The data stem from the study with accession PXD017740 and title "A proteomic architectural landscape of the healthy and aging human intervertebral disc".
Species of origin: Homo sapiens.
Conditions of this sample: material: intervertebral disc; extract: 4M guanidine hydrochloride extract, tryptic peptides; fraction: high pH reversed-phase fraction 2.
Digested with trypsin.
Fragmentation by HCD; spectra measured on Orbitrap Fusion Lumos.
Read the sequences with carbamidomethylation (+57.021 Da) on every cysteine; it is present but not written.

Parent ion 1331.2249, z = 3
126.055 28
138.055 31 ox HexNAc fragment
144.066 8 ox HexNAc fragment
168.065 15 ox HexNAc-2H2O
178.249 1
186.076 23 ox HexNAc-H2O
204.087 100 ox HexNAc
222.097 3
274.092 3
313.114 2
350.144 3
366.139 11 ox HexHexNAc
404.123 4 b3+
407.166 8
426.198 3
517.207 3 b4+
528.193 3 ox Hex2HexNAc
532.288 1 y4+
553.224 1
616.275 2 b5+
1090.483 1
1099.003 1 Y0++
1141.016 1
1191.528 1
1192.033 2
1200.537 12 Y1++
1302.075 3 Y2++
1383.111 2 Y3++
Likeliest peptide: DQCIVDDITYNVNDTFHK plus an N-glycan near 1794 Da; its composition is open, taking the precursor as the M+1 isotope peak
Chance of being right: 0.90
Precursor neutral mass: 3990.653 Da